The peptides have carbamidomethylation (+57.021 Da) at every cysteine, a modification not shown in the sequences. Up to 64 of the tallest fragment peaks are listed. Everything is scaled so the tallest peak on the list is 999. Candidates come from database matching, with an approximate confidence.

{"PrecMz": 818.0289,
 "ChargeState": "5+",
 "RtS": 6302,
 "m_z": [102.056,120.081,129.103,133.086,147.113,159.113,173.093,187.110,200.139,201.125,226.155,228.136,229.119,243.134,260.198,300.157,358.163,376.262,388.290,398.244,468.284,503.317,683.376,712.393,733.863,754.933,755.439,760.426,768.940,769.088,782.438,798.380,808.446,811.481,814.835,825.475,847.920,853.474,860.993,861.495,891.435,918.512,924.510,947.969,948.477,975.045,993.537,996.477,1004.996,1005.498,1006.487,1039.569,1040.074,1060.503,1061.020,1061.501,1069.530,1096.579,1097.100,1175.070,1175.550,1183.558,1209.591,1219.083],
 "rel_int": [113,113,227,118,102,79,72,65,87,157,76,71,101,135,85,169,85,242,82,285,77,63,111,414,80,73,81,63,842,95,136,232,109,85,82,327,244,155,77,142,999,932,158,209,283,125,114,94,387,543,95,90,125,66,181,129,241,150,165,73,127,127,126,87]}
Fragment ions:
147.113 → y1 +K
260.198 → y2 +L
388.290 → y3 +K
503.317 → y4 +D
808.446 → y7 +SAF
993.537 → y9 +GQ
1209.591 → y11 +SE
733.863 → y13++ +EQ
798.380 → y14++ +E
847.920 → y15++ +V
891.435 → y16++ +S
947.969 → y17++ +L
1004.996 → y18++ +N
1069.530 → y19++ +E
1183.558 → y21++ +DL
1219.083 → y22++ +A
226.155 → b2 +KP
468.284 → b4 +EL
683.376 → b7 +SGA
782.438 → b8 +V
853.474 → b9 +A
924.510 → b10 +A
712.393 → b14++
768.940 → b15++ +L
825.475 → b16++ +L
860.993 → b17++ +A
918.512 → b18++ +D
975.045 → b19++ +L
1039.569 → b20++ +E
1096.579 → b21++ +N
769.088 → b22+++ +L
129.103 → y1-H2O
996.477 → y18-NH3++
1060.503 → y19-H2O++
1061.020 → y19-NH3++
1175.070 → y21-NH3++
760.426 → b15-NH3++
200.139 → int AK
201.125 → int LS
229.119 → int DL
243.134 → int EL
300.157 → int LAD
358.163 → int DLE
102.056 → Imm-E
120.081 → Imm-F
861.495 → b17++ iso1
948.477 → y17++ iso1
1005.498 → y18++ iso1
1040.074 → b20++ iso1
Proposed sequence: KPELSGAVAAKLEELLADLENLSVEEQSEGQSAFDKLK
Certainty: 0.99
Modifications: none
Bond coverage: 25 of 37
Measured neutral mass: 4085.108 Da

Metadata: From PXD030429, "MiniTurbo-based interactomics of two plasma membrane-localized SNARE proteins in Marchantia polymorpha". The sample material stems from Marchantia polymorpha. Proteolytic enzyme: trypsin. The fragmentation method was HCD, and the measurements were made on Q Exactive.